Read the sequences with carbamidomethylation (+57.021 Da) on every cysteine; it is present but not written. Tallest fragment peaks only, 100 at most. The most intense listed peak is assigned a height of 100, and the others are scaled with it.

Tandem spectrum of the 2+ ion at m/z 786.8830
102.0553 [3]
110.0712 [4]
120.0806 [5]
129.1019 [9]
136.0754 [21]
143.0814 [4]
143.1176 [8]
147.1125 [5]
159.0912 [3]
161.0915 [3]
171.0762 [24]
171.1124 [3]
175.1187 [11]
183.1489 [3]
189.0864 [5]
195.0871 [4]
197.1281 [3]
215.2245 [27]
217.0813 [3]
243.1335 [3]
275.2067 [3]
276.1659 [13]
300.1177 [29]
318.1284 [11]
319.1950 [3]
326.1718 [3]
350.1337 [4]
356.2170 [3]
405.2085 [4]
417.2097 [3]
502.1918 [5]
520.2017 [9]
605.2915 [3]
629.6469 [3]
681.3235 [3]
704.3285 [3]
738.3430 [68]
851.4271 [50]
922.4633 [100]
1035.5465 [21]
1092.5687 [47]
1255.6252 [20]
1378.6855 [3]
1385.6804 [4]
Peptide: STEYGIALGM(diox)IETR, 90%
Monoisotopic mass: 1571.7501 Da
Mass error: +0.8 ppm
Matched intensity: 82%
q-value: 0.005
Neutral mass: 1571.751 Da
Fragment annotation: imm(E) 102.0553 | imm(Y) 136.0754 | GI-28 internal 143.1176 | a2 161.0915 | b2-18 171.0762 | GI internal 171.1124 | y1 175.1187 | b2 189.0864 | IE internal 243.1335 | y2 276.1659 | b3-18 300.1177 | b3 318.1284 | EYG internal 350.1337 | y3 405.2085 | y7-18(2+) 417.2097 | b5-18 520.2017 | y5 681.3235 | b7-18 704.3285 | y6 738.3430 | y7 851.4271 | y8 922.4633 | y9 1035.5465 | y10 1092.5687 | y11 1255.6252

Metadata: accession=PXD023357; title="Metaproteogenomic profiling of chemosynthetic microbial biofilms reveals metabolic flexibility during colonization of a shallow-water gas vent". Experimental condition: organism: microbial mat metagenome (Epsilon- and Gammaproteobacteria); material: filamentous microbial biofilm; setting: shallow-water marine gas vent, about 3 m depth; extract: total protein, Laemmli buffer and urea, in-gel trypsin digest; method: label-free nanoLC-MS/MS, C18, Q Exactive HF, data-dependent acquisition. Cleavage enzyme: trypsin.